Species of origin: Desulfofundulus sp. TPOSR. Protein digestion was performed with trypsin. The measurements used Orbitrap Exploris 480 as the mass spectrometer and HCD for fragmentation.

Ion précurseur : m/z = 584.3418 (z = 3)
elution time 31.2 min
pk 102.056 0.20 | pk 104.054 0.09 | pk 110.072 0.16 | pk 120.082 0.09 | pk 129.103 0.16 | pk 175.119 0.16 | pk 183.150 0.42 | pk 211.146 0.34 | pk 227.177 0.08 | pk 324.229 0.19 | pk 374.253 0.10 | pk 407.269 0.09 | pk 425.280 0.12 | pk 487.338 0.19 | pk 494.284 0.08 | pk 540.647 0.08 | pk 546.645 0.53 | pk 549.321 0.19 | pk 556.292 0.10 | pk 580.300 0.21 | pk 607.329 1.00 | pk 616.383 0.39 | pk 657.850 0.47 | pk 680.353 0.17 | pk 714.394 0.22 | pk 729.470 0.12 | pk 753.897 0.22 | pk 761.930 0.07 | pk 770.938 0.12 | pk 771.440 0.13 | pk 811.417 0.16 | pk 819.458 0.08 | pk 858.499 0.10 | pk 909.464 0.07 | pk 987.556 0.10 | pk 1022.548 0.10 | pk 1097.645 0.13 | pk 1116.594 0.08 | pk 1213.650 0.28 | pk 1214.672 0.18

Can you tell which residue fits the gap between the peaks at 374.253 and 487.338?
The residue mass of leucine or isoleucine (L/I) is 113.084, which matches the gap of 113.085.

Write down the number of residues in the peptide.
Peptide length = 15 residues.

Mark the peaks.
102.06 immonium E, 175.12 y1, 183.15 a2, 211.15 b2, 227.18 internal LL, 324.23 b3, 374.25 y3, 425.28 internal PLLT, 487.34 y4, 494.28 y8++, 546.65 y14+++, 607.33 y10++, 616.38 y5, 657.85 y11++, 714.39 y12++, 729.47 y6, 761.93 y13-H2O++, 770.94 y13++, 771.44 y13++ isotope, 819.46 y14++, 987.56 y8, 1022.55 b9, 1116.59 y9, 1213.65 y10

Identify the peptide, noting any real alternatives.
IPLLTPEEEIELAKR, probability 0.99